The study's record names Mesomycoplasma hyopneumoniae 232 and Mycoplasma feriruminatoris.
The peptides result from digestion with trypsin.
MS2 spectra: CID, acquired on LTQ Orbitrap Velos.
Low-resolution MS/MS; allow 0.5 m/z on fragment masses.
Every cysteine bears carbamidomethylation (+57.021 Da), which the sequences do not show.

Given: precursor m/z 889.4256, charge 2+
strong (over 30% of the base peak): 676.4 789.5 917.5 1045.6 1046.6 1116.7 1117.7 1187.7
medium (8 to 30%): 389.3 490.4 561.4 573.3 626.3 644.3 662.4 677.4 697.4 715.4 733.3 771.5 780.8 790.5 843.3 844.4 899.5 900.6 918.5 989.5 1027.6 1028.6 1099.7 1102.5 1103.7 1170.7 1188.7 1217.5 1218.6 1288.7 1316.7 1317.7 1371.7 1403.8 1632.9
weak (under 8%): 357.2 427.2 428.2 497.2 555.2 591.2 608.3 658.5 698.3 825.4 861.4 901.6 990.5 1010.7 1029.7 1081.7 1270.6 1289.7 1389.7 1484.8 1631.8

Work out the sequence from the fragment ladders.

The precursor sits at m/z 889.4256 with charge 2+, so the neutral mass is 1776.837 Da.

y ions, from the C-terminus, starting at water plus a proton (19.018):
y(n) 389.3: +370.3 = a gap, not read here
y(n) 490.4: +101.1 = T
y(n) 561.4: +71.0 = A
y(n) 676.4: +115.0 = D
y(n) 789.5: +113.1 = L/I
y(n) 917.5: +128.0 = K/Q
y(n) 1045.6: +128.1 = K/Q
y(n) 1116.7: +71.1 = A
y(n) 1187.7: +71.0 = A
y(n) 1316.7: +129.0 = E
y(n) 1403.8: +87.1 = S
Final y -> MH+: 374.0 = a gap, not read here

b ladder, starting at 1.007 for a proton, read from the N-terminus:
b(n) 591.2: +590.2 = a gap, not read here
b(n) 662.4: +71.2 = A
b(n) 733.3: +70.9 = A
b(n) 861.4: +128.1 = K/Q
b(n) 989.5: +128.1 = K/Q
b(n) 1102.5: +113.0 = L/I
b(n) 1217.5: +115.0 = D
b(n) 1288.7: +71.2 = A
b(n) 1389.7: +101.0 = T
b(n) 1631.8: +242.1 = a gap that may be E + L/I, or K/Q + N (this step gives no order)
Step from the final b ion to the whole peptide (MH+ - H2O): 128.0 = K/Q

These steps get as far as {374.0}SEAA(K/Q)(K/Q)LDAT{242.1}(K/Q), leaving the gaps open. Any L could be I.

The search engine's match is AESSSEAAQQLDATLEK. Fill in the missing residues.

374.0: AESS, 374.144 by calculation
242.1: LE, 242.127 by calculation
Calculated mass 1776.838 Da; observed 1776.837 Da.

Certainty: 0.99
Labelled peaks:
m/z 1116.7: y_10
m/z 1045.6: y_9
m/z 1187.7: y_11
m/z 789.5: y_7
m/z 917.5: y_8
m/z 676.4: y_6
m/z 1117.7: y_10+i
m/z 1046.6: y_9+i
m/z 1028.6: y_9-NH3
m/z 561.4: y_5
m/z 490.4: y_4
m/z 1188.7: y_11+i
m/z 918.5: y_8+i
m/z 1102.5: b_11
m/z 1316.7: y_12
m/z 790.5: y_7+i
m/z 900.6: y_8-NH3
m/z 989.5: b_10
m/z 389.3: y_3
m/z 733.3: b_8
m/z 677.4: y_6+i
m/z 1217.5: b_12
m/z 843.3: b_9-H2O
m/z 662.4: b_7
m/z 1288.7: b_13
m/z 1027.6: y_9-H2O
m/z 771.5: y_7-H2O
m/z 715.4: b_8-H2O
m/z 1403.8: y_13
m/z 1317.7: y_12+i
m/z 644.3: b_7-H2O
m/z 1103.7: b_11+i
m/z 899.5: y_8-H2O
m/z 1218.6: b_12+i
m/z 573.3: b_6-H2O
m/z 1371.7: b_14-H2O
m/z 861.4: b_9
m/z 1029.7: y_9-NH3+i
m/z 658.5: y_6-H2O
m/z 1389.7: b_14
m/z 1484.8: b_15-H2O
m/z 591.2: b_6
m/z 1270.6: b_13-H2O
m/z 901.6: y_8-NH3+i
m/z 990.5: b_10+i
m/z 1631.8: b_16
m/z 357.2: b_4-H2O
m/z 1289.7: b_13+i